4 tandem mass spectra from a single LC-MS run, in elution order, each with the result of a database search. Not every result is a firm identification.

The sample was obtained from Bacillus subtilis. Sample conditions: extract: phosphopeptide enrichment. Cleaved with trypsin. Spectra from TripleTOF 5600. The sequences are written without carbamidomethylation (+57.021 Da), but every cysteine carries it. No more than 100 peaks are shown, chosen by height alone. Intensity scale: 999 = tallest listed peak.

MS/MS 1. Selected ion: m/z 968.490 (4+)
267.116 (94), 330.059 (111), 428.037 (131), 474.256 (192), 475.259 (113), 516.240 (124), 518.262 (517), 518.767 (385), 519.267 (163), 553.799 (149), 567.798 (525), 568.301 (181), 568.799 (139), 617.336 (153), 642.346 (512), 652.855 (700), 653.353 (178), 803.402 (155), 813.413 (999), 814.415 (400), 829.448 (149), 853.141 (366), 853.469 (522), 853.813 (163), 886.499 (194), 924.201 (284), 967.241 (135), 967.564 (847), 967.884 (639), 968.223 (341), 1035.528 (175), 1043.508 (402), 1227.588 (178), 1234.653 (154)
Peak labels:
516.240,y4
518.262,b9++
518.767,b9++ isotope
519.267,b9++ 2nd isotope
567.798,b10++
568.301,b10++ isotope
568.799,b10++ 2nd isotope
617.336,b11++
652.855,b12++
653.353,b12++ isotope
813.413,y7
814.415,y7 isotope
1035.528,b9
1043.508,y9
Proposed peptides: {"LAEHRDLEAVVAIYNSTIASRMVTADTEPVTPEDR at M+1": 0.45, "LAEHRDLEAVVAIYN[+0.9840]STIASRMVTADTEPVTPEDR": 0.10}
The 1 Da shift has two readings: isotope or deamidation.
Measured neutral mass: 3869.931 Da (M+1 peak)

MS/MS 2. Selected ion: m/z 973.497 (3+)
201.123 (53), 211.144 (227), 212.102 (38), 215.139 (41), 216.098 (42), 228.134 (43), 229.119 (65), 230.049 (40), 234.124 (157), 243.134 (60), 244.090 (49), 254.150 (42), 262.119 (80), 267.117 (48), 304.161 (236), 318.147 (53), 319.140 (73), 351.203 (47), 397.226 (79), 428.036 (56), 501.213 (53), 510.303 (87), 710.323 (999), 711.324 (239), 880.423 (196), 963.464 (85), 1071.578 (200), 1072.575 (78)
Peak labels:
211.144,b2
216.098,GTG internal
228.134,GAV internal
254.150,VPG internal
304.161,y2
318.147,AVM[+15.9949] internal
397.226,PIW internal
510.303,b4
710.323,y6
711.324,y6 isotope
880.423,y8
963.464,y9-CH4SO
1071.578,b9
1072.575,b9 isotope
Proposed peptides: {"LPIWIADYVLASYGTGAVM[+15.9949]AVPGHDER at M+1": 0.60}
Measured neutral mass: 2917.469 Da (M+1 peak)

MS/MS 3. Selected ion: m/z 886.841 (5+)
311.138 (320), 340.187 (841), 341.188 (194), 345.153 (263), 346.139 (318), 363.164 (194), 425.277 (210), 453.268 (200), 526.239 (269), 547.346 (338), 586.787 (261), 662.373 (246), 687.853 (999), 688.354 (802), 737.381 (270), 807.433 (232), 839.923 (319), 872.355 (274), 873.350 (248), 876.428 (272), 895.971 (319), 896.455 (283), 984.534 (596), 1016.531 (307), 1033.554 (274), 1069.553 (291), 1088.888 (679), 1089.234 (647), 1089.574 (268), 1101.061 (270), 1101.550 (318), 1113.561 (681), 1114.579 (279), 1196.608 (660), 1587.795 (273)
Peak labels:
345.153,b3-H2O
346.139,b3-NH3
363.164,b3
526.239,b4
547.346,y5
662.373,y6
872.355,b7-NH3
895.971,y15++
1016.531,y9-NH3
1033.554,y9
1196.608,y10
Proposed peptides: {"NTFYDTFYIPAYGHHNVLNSLAVIALCHYEEIDSSIIK at M+2": 0.50}
Measured neutral mass: 4429.169 Da (M+2 peak)

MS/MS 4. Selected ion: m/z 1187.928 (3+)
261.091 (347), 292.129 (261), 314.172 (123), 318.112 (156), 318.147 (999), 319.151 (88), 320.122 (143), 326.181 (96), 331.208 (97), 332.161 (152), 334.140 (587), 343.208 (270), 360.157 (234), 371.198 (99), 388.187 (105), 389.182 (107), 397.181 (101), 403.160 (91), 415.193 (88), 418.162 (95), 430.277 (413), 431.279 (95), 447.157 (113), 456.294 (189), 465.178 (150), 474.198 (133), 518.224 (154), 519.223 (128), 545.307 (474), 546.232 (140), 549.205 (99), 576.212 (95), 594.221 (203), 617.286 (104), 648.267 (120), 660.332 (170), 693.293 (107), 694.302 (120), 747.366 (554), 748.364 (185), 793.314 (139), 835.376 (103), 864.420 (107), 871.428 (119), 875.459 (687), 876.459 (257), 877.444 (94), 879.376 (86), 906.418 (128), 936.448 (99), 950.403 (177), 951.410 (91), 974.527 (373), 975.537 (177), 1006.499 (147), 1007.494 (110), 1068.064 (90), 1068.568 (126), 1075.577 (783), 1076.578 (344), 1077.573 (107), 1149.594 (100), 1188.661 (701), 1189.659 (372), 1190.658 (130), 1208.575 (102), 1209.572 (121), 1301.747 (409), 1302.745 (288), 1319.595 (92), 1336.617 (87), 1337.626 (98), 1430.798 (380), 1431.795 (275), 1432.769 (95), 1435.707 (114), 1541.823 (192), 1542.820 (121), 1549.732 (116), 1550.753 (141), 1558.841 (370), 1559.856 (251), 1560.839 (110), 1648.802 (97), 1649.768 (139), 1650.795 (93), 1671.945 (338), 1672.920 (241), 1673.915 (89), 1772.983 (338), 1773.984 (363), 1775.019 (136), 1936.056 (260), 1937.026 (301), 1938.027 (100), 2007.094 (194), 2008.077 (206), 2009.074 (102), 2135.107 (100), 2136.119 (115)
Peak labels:
261.091,EM internal
292.129,AYG internal
314.172,ALE internal
318.112,GEM internal
331.208,y3
334.140,b3
360.157,MEV internal
430.277,y4
431.279,y4 isotope
447.157,GEME internal
465.178,b4
545.307,y5
576.212,b5-H2O
594.221,b5
660.332,y6
693.293,b6
694.302,b6 isotope
747.366,y7
748.364,y7 isotope
875.459,y8
876.459,y8 isotope
879.376,b7
950.403,b8
951.410,b8 isotope
974.527,y9
975.537,y9 isotope
1068.064,y20++
1068.568,y20++ isotope
1075.577,y10
1076.578,y10 isotope
1077.573,y10 2nd isotope
1149.594,y21++
1301.747,y12
1302.745,y12 isotope
1430.798,y13
1431.795,y13 isotope
1541.823,y14-NH3
1542.820,y14-NH3 isotope
1558.841,y14
1559.856,y14 isotope
1671.945,y15
1772.983,y16
1773.984,y16 isotope
1936.056,y17
2007.094,y18
2135.107,y20
2136.119,y20 isotope
Proposed peptides: {"FGEMEVWALEAYGAAYTLQEILTVKSDDVVGR at M+1": 0.99}
Bond coverage: 23 of 31; Measured neutral mass: 3560.762 Da (M+1 peak)